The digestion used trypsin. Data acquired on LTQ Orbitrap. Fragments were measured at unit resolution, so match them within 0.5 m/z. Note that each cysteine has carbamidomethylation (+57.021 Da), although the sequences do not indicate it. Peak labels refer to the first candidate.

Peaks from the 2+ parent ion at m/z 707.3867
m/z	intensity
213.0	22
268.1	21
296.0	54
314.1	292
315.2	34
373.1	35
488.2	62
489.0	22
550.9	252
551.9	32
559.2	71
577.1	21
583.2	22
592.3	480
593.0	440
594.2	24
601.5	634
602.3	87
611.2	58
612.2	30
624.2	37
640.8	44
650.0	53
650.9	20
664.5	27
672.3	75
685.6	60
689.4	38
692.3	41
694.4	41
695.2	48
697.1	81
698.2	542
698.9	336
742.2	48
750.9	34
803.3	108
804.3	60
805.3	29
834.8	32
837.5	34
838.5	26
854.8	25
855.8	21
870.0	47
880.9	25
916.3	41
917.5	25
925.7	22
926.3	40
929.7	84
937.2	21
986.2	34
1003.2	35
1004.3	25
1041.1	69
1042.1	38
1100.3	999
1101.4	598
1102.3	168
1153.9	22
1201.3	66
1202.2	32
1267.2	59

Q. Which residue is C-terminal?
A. The residue is lysine (K).

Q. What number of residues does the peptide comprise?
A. 13 residues in total.

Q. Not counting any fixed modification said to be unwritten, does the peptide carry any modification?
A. No, none.

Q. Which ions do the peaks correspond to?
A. y3 = 373.1; y4 = 488.2; y5 = 559.2; y6 = 672.3; y7 = 803.3; y8 = 916.3; y10 = 1100.3; y10 2+ = 550.9; y11 2+ = 601.5; b2 = 213.0; b3 = 314.1; b6 = 611.2; b7 = 742.2; b9 = 926.3; y11-H2O 2+ = 592.3; b3-H2O = 296.0; precursor-H2O 2+ = 698.2; y4 isotope = 489.0; b6 isotope = 612.2; y7 isotope = 804.3; y10 isotope = 1101.4

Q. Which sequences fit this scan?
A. DPTPSLMIADLLK, 99%

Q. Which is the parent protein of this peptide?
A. methylmalonate-semialdehyde dehydrogenase (CoA acylating) (bauC, A0A2P4RD32, Ralstonia pickettii), residues 188 to 200; number of other genes with the same peptide: 1.

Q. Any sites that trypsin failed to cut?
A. Zero missed sites.